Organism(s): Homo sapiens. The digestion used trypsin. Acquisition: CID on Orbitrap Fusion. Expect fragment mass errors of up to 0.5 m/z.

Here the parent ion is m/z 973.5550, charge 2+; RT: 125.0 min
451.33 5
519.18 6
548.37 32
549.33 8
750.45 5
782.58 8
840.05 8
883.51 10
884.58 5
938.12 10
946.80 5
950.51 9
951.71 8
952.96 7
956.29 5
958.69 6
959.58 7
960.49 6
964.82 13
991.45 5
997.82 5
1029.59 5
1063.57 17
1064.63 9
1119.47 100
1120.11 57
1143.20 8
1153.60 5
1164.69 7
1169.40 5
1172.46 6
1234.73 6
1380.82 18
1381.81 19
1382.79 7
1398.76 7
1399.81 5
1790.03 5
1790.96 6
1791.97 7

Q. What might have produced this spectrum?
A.
1) [+304.2071]-TTNESLLTSFPK[+304.2071], high, 99%

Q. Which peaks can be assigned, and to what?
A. [(451.33, "y1"), (548.37, "y2"), (549.33, "y2 iso1"), (750.45, "b4"), (782.58, "y4"), (883.51, "y5"), (884.58, "y5 iso1"), (950.51, "b6"), (964.82, "precursor-H2O^2"), (1063.57, "b7"), (1064.63, "b7 iso1"), (1164.69, "b8"), (1234.73, "b9-NH3"), (1380.82, "b10-H2O"), (1381.81, "b10-NH3"), (1382.79, "b10-NH3 iso1"), (1398.76, "b10"), (1399.81, "b10 iso1")]

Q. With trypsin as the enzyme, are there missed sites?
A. No.

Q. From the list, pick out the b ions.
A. b4, b6, b7, b8 and b10.

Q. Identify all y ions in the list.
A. y1, y2, y4 and y5.